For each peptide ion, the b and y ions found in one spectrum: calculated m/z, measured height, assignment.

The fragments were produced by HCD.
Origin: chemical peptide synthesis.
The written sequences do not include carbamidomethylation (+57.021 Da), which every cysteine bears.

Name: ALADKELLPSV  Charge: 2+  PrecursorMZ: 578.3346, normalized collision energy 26
BEGIN PEAKS
118.086,3 <y1>
185.128,13 <b2>
205.118,5 <y2>
256.166,2 <b3>
302.171,100 <y3>
371.193,2 <b4>
415.255,8 <y4>
427.753,1 <b8(2+)>
476.279,3 <b9(2+)>
486.274,1 <y9(2+)>
499.287,2 <b5>
519.795,1 <b10(2+)>
628.330,4 <b6>
741.414,21 <b7>
785.477,1 <y7>
854.498,94 <b8>
900.504,4 <y8>
971.541,19 <y9>
1038.583,4 <b10>
END PEAKS

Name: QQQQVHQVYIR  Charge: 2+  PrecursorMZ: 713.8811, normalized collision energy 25
BEGIN PEAKS
175.119,39 <y1>
257.124,39 <b2>
288.203,19 <y2>
385.183,20 <b3>
408.230,5 <y6(2+)>
451.266,50 <y3>
513.242,6 <b4>
550.335,24 <y4>
585.823,25 <y9(2+)>
612.310,16 <b5>
649.852,13 <y10(2+)>
678.393,49 <y5>
749.369,9 <b6>
815.452,100 <y6>
877.427,10 <b7>
914.521,35 <y7>
976.496,18 <b8>
1042.579,29 <y8>
1170.638,44 <y9>
1252.643,12 <b10>
END PEAKS

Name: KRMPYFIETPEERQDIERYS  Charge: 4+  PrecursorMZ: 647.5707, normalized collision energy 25
BEGIN PEAKS
106.050,4 <y1>
338.684,7 <b5(2+)>
412.218,21 <b6(2+)>
468.760,31 <b7(2+)>
474.560,23 <y11(3+)>
508.243,9 <y12(3+)>
533.281,19 <b8(2+)>
533.767,12 <y8(2+)>
583.805,21 <b9(2+)>
598.289,19 <y9(2+)>
632.331,4 <b10(2+)>
667.341,4 <y5>
676.360,9 <b5>
696.853,5 <b11(2+)>
711.336,93 <y11(2+)>
761.860,66 <y12(2+)>
820.393,7 <y19(3+)>
823.428,17 <b6>
826.382,100 <y13(2+)>
882.924,34 <y14(2+)>
936.512,4 <b7>
956.458,9 <y15(2+)>
END PEAKS

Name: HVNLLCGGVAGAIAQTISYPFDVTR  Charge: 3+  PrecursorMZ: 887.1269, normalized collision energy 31
BEGIN PEAKS
175.119,34 <y1>
276.167,6 <y2>
369.192,7 <b6(2+)>
375.235,9 <y3>
426.213,8 <b8(2+)>
475.747,26 <b9(2+)>
511.266,25 <b10(2+)>
539.777,42 <b11(2+)>
577.346,16 <b5>
631.837,9 <b13(2+)>
637.330,8 <y5>
667.356,11 <b14(2+)>
734.383,88 <y6>
737.376,11 <b6>
781.909,25 <b16(2+)>
851.419,21 <b8>
897.446,58 <y7>
950.488,26 <b9>
984.479,100 <y8>
1021.525,20 <b10>
1097.563,51 <y9>
1098.560,32 <y21(2+)>
1149.583,41 <b12>
1198.610,37 <y10>
1262.667,24 <b13>
1326.669,24 <y11>
1333.704,17 <b14>
1397.706,14 <y12>
END PEAKS

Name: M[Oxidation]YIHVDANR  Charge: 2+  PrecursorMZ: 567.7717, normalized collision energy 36
BEGIN PEAKS
175.119,14 <y1>
289.162,3 <y2>
311.106,24 <b2>
356.180,55 <y6(2+)>
360.199,60 <y3>
412.722,10 <y7(2+)>
424.190,19 <b3>
475.226,41 <y4>
494.254,5 <y8(2+)>
561.249,6 <b4>
574.294,66 <y5>
660.317,1 <b5>
711.353,100 <y6>
775.344,1 <b6>
824.437,36 <y7>
987.501,7 <y8>
END PEAKS

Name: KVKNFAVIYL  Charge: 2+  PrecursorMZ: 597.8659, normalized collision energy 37
BEGIN PEAKS
132.102,22 <y1>
228.171,10 <b2>
295.165,100 <y2>
344.711,10 <b6(2+)>
356.266,10 <b3>
394.245,10 <b7(2+)>
470.309,4 <b4>
532.319,6 <b9(2+)>
617.377,13 <b5>
688.414,37 <b6>
787.482,89 <b7>
900.567,46 <b8>
1063.630,4 <b9>
END PEAKS

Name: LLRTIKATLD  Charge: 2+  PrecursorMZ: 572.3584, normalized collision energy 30
BEGIN PEAKS
134.045,16 <y1>
247.129,47 <y2>
348.177,9 <y3>
398.774,7 <b7(2+)>
419.214,8 <y4>
449.298,35 <b8(2+)>
484.324,22 <b4>
505.840,47 <b9(2+)>
547.309,7 <y5>
597.408,11 <b5>
725.503,57 <b6>
796.540,100 <b7>
897.588,30 <b8>
END PEAKS

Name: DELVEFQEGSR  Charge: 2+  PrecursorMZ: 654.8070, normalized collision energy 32
BEGIN PEAKS
175.119,4 <y1>
245.077,100 <b2>
262.151,2 <y2>
288.640,1 <y5(2+)>
319.172,12 <y3>
358.161,45 <b3>
362.175,1 <y6(2+)>
426.696,1 <y7(2+)>
448.215,9 <y4>
457.229,5 <b4>
476.230,1 <y8(2+)>
532.772,1 <y9(2+)>
576.274,11 <y5>
586.272,1 <b5>
723.342,31 <y6>
733.340,1 <b6>
852.385,63 <y7>
951.453,34 <y8>
1064.537,8 <y9>
END PEAKS

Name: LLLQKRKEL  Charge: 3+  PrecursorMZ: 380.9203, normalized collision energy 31
BEGIN PEAKS
132.102,8 <y1>
227.175,12 <b2>
389.239,5 <y3>
401.251,42 <y6(2+)>
457.793,100 <y7(2+)>
505.329,7 <b8(2+)>
514.335,46 <y8(2+)>
545.341,12 <y4>
673.436,55 <y5>
801.494,82 <y6>
914.578,14 <y7>
END PEAKS

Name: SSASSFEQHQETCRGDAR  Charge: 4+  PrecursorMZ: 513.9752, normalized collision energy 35
BEGIN PEAKS
175.071,40 <b2>
175.119,23 <y1>
246.108,9 <b3>
246.156,100 <y2>
418.196,10 <y7(2+)>
418.204,10 <y4>
482.717,14 <y8(2+)>
545.233,46 <b10(2+)>
545.243,46 <y13(3+)>
546.746,29 <y9(2+)>
574.253,60 <y14(3+)>
603.264,56 <y15(3+)>
615.276,57 <y10(2+)>
626.943,55 <y16(3+)>
679.305,42 <y11(2+)>
743.826,51 <y12(2+)>
817.360,42 <y13(2+)>
818.344,15 <b14(2+)>
860.876,24 <y14(2+)>
904.392,8 <y15(2+)>
END PEAKS